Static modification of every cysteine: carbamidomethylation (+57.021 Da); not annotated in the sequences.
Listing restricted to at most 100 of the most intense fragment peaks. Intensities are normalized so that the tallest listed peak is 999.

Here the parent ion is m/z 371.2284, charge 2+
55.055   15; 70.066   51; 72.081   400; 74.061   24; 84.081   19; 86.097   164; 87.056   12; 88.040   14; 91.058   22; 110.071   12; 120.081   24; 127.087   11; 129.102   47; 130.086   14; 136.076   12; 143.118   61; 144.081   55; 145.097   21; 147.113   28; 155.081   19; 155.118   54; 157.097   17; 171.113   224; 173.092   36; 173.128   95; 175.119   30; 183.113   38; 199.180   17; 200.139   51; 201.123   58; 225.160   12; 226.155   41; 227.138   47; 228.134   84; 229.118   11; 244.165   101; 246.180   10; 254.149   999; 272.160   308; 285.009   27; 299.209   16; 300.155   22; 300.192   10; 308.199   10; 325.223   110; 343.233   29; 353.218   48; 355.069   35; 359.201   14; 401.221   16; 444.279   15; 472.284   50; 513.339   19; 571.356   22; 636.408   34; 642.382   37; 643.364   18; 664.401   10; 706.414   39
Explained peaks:
| m/z | ion |
|---|---|
| 147.11 | y(1) +K |
| 244.17 | y(2) +P |
| 343.23 | y(3) +V |
| 642.38 | y(6) +GIE |
| 157.10 | b(2) +VG |
| 130.09 | y(1)-17 |
| 226.16 | y(2)-18 |
| 227.14 | y(2)-17 |
| 325.22 | y(3)-18 |
| 129.10 | a(2) |
| 300.16 | int GIE |
| 70.07 | P immonium |
| 72.08 | V immonium |
| 84.08 | K-17 immonium |
| 86.10 | L/I immonium |
Interpretation: VGIEVPK
Assignment confidence: firm, 99%
Modifications: none
Elemental formula: C34H60N8O10
Mass error: -1.3 ppm
Matched intensity: 29%
Neutral mass: 740.442 Da
Residues whose order the peaks leave open: I3-E4

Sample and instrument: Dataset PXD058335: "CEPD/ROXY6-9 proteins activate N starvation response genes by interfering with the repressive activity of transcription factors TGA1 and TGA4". Sample source (organism): Arabidopsis thaliana. Sample details: strain: Col-0; material: root; treatment: biotin 150 µM, 1 h; extract: streptavidin pull-down of biotinylated proteins. The protease used was trypsin. The instrument in this experiment was Q Exactive HF. Multiply charged fragments may be listed at their singly charged m/z, since the data were charge-deconvoluted.